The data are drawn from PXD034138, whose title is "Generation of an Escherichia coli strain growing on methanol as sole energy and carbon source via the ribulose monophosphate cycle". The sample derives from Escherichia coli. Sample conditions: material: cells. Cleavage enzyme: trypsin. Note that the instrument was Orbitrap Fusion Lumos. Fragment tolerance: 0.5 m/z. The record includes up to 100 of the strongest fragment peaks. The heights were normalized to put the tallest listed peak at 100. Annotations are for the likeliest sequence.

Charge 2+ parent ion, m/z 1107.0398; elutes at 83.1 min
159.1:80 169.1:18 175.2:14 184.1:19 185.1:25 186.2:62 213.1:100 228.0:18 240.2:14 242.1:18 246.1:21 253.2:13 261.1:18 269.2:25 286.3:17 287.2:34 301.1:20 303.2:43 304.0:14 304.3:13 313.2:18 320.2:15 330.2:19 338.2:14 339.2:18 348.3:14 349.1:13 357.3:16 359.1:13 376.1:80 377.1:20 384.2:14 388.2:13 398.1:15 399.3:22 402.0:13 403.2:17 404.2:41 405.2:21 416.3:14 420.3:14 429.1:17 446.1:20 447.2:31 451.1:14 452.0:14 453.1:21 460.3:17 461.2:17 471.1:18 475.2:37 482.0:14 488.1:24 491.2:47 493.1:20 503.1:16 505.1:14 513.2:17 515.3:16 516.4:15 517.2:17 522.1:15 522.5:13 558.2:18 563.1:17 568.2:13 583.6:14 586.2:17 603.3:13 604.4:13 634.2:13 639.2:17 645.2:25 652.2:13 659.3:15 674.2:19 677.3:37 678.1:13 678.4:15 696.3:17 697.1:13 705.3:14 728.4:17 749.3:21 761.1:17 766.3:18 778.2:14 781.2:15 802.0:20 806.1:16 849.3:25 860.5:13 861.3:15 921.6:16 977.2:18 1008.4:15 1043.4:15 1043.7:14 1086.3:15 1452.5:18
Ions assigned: 246.1 y2, 269.2 b3-H2O, 287.2 b3, 303.2 y3, 384.2 b4, 404.2 y4, 471.1 a5, 491.2 y5, 634.2 a6, 645.2 b6-NH3, 659.3 y6-H2O, 677.3 y6, 849.3 y8, 1452.5 y15
Possible identities:
1. TGKPDYVTDSAASATAWSTGVK [0.99]
Modified residues: none; Formula: C96H149N25O35; Monoisotopic mass: 2212.0648 Da; Precursor error: +0.1 ppm; Share of listed intensity explained: 18%; Bonds covered: 9 of 21; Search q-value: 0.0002; Neutral mass: 2212.065 Da; Order taken from the database: T1-K3, D5-V7, T8-A14, T15-A16, V21-K22